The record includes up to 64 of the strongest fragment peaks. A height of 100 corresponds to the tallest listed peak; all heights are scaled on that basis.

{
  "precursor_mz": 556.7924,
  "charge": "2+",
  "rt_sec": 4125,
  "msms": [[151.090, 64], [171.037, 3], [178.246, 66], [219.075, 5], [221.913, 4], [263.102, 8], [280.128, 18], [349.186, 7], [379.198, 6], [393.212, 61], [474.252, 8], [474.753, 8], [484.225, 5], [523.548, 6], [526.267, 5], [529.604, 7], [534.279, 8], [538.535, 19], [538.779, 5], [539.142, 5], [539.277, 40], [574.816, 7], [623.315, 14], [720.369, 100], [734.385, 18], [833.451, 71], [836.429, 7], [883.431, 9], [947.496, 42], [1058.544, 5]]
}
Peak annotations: {"y2": 280.128, "y3": 379.198, "y4": 526.267, "y5": 623.315, "y6": 720.369, "y7": 883.431, "b3": 393.212, "b6": 734.385, "b7": 833.451, "b8": 947.496, "b8²⁺": 474.252, "y2-NH3": 263.102, "b8²⁺ 13C": 474.753}
Call: KTYPPFVNF
Confidence: 99%
Modifications: none
Elemental formula: C56H77N11O13
Theoretical neutral mass: 1111.5702 Da
Explained intensity: 58%
Cleavages seen: 7 of 8
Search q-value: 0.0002
Protein: Protein ECT2 (ECT2, Q9H8V3)
Taxon: Homo sapiens
Measured neutral mass: 1111.570 Da
Order not fixed by the main ion series: K1-T2

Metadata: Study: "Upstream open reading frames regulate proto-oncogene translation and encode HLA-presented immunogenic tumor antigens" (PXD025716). Sample species: Homo sapiens. The sample: material: CD34-enriched hematopoietic progenitor cells from mobilized blood; clinical group: benign (no hematological malignancy); extract: HLA class I peptides (W6/32 immunoaffinity); method: nano-LC-MS/MS, Orbitrap Fusion Lumos, CID, positive. Sample preparation did not include digestion with a protease. Ion dissociation was performed by CID.